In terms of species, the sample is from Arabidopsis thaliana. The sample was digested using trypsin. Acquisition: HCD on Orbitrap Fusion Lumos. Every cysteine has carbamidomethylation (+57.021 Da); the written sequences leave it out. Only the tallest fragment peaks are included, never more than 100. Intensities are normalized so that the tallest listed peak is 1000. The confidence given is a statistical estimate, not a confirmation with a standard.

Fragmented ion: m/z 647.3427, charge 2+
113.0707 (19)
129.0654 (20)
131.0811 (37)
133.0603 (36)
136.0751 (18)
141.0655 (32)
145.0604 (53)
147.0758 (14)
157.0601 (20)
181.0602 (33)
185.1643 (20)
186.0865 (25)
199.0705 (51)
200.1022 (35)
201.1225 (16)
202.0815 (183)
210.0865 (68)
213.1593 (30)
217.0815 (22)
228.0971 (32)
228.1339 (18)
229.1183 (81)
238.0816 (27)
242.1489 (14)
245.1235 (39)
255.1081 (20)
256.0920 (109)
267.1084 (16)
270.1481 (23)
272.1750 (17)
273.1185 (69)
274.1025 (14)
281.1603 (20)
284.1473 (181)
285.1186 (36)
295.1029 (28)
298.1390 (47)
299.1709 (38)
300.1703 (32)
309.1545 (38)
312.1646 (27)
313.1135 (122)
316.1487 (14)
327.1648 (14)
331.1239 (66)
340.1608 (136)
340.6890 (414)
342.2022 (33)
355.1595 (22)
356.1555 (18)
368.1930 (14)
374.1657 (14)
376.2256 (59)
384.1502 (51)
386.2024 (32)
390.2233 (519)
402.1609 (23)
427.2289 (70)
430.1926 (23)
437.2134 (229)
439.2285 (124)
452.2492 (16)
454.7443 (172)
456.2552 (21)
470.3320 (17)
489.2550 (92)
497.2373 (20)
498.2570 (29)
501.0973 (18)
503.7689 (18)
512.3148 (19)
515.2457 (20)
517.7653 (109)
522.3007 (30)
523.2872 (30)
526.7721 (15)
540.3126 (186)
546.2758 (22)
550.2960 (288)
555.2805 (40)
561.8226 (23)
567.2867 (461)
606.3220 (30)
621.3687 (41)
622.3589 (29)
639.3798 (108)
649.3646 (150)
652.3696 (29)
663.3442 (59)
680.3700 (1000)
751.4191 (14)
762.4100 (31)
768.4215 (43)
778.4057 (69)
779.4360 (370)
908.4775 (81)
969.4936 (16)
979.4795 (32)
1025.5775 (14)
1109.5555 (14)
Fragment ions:
ion	m/z
y(10)(2+)	498.2570
b(2) +QA	200.1022
b(3) +V	299.1709
b(7)	680.3700
y(10)-H2O(2+)	489.2550
b(3)-H2O	281.1603
b(7)-NH3	663.3442
Candidate sequences:
1. QAVNVAPASDPPK - less likely, 30%
Precursor neutral mass: 1292.671 Da